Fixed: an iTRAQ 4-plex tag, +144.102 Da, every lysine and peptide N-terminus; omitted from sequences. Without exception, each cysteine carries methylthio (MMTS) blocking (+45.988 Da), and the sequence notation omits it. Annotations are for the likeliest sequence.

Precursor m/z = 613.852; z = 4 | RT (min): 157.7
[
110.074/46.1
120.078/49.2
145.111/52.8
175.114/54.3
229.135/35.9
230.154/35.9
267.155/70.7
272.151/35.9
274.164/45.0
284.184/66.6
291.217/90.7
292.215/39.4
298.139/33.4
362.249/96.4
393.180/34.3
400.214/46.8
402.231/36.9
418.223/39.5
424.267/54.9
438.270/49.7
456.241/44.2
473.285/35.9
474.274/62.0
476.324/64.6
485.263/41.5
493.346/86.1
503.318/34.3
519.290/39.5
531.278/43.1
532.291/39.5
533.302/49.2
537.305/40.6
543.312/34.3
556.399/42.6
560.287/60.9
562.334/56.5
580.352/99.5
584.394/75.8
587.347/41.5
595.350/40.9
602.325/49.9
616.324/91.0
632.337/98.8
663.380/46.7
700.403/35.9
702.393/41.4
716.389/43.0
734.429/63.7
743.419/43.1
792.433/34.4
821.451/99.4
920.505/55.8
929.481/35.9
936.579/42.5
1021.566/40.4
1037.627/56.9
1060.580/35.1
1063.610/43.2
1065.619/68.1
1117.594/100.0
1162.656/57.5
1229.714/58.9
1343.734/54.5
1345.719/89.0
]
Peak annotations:
120.078 → Imm-F
298.139 → int. AEP
402.231 → y7-H2O++
424.267 → b7-H2O++
532.291 → y4-H2O
533.302 → b9++
584.394 → b4
587.347 → y11-H2O++
663.380 → y5
734.429 → y6
821.451 → y7
920.505 → y8
936.579 → b8
1021.566 → y9
1037.627 → a9
1065.619 → b9
1162.656 → b10
Hits:
1. IRGLPPSAEPVVATVSALEFVR	90%
Intensity explained: 27% | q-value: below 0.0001 | From protein: Heavy metal-binding domain-containing protein (DN052_15685, A0A2W1K0G3) | Species: Acidithiobacillus ferrooxidans | Observed mass: 2451.379 Da

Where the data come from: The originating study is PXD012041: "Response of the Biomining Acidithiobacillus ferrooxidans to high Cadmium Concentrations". The sample was taken from Acidithiobacillus ferrooxidans ATCC 53993. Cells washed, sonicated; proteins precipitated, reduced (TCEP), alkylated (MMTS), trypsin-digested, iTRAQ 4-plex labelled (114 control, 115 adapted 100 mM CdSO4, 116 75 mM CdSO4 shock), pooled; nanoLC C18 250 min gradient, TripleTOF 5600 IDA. Sample conditions: strain: ATCC 53993; material: cells; itraq mix: control (114), adapted to 100 mM CdSO4 (115), 60 min shock in 75 mM CdSO4 (116). Digestion enzyme: trypsin. Instrument: TripleTOF 5600.